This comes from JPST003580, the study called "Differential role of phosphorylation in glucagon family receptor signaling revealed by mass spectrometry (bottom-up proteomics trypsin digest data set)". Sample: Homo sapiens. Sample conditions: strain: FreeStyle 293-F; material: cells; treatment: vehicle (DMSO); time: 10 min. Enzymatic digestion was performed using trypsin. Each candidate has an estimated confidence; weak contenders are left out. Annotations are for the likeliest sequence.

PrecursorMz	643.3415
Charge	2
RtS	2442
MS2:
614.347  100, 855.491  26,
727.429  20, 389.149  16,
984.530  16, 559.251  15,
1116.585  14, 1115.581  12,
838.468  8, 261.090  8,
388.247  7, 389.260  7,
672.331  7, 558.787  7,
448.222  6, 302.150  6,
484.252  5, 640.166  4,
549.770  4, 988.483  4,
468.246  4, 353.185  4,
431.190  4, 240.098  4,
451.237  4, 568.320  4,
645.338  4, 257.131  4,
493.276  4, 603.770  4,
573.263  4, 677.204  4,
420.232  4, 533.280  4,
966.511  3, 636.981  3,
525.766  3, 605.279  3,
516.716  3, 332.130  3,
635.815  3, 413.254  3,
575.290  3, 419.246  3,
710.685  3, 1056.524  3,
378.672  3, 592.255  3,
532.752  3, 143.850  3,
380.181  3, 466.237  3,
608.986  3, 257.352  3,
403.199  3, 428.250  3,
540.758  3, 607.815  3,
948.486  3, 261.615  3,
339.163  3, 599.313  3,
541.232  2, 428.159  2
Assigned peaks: 388.247: y3+ +IQK, 614.347: y5+ +PE, 727.429: y6+ +I, 855.491: y7+ +Q, 428.250: y7++, 984.530: y8+ +E, 1115.581: y9+ +M, 607.815: y10++ +V, 302.150: b3+ +AVM, 431.190: b4+ +E, 559.251: b5+ +Q, 672.331: b6+ +I, 838.468: y7-NH3+, 419.246: y7-H2O++, 966.511: y8-H2O+, 484.252: y8-NH3++, 549.770: y9-NH3++, 599.313: y10-NH3++, 541.232: b5-H2O+, 403.199: a4+, 261.090: internal-ME, 389.149: internal-MEQ, 468.246: internal-EQIP, 1116.585: y9+ isotope
Candidates, best first:
  AVMEQIPEIQK - 0.99
Modified residues: none
Elemental formula: C56H96N14O18S
Mass error: -4.9 ppm
Cleavages seen: 7 of 10
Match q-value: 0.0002
Source protein: Exportin-5 (XPO5, Q9HAV4)
Residues: 1113-1123
Measured neutral mass: 1284.668 Da
Order not fixed by the main ion series: P7-E8, I9-K11